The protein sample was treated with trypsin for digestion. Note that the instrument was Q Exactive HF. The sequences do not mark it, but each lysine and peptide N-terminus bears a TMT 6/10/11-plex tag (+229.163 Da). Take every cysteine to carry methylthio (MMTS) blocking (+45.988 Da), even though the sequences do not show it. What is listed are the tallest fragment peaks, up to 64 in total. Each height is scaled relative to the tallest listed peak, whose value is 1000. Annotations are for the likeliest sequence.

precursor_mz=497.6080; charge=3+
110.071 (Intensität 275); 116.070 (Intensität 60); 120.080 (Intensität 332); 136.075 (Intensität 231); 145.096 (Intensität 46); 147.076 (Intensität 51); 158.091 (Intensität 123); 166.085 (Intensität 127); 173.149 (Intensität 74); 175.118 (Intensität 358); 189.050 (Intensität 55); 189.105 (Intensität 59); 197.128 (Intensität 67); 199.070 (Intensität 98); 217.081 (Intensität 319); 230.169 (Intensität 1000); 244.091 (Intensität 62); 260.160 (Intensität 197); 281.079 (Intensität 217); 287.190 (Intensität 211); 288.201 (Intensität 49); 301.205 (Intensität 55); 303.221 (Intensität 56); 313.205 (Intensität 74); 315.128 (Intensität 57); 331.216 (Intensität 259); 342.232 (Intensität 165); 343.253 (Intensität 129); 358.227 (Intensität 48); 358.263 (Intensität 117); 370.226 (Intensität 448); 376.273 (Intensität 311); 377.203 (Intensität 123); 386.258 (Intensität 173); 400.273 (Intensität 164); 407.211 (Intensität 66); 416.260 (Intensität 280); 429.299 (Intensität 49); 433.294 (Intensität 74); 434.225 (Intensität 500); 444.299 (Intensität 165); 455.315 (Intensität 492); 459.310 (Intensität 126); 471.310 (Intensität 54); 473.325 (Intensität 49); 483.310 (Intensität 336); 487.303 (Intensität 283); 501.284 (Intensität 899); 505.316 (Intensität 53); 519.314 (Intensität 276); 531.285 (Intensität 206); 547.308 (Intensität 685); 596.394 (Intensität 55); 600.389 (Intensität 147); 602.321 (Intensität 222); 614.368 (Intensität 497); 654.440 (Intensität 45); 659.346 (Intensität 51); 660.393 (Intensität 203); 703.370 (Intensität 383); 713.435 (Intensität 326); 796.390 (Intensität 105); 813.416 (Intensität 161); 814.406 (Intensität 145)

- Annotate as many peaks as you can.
  - y1-NH3, 158.09
- y1, 175.12
- whole tag, 230.17
- y2, 288.20
- int(ADQ), 315.13
- b2-CH4SO, 370.23
- b1, 377.20
- y7-H2O++, 407.21
- y3, 416.26
- b2, 434.23
- b3-CH4SO, 483.31
- a3, 519.31
- y4, 531.29
- b3, 547.31
- b4-CH4SO, 596.39
- y5, 602.32
- b4, 660.39
- y6, 703.37
- y7-H2O, 813.42
- y7-NH3, 814.41

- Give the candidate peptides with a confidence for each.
  M[Oxidation]GLIQTADQLR - almost certain

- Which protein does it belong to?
  Tyrosine-protein phosphatase non-receptor type 1 (Ptpn1, P35821, Mus musculus), residues 258 to 268; it is shared, with other genes numbering 1.

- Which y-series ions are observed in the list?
  y1, y2, y3, y4, y5 and y6.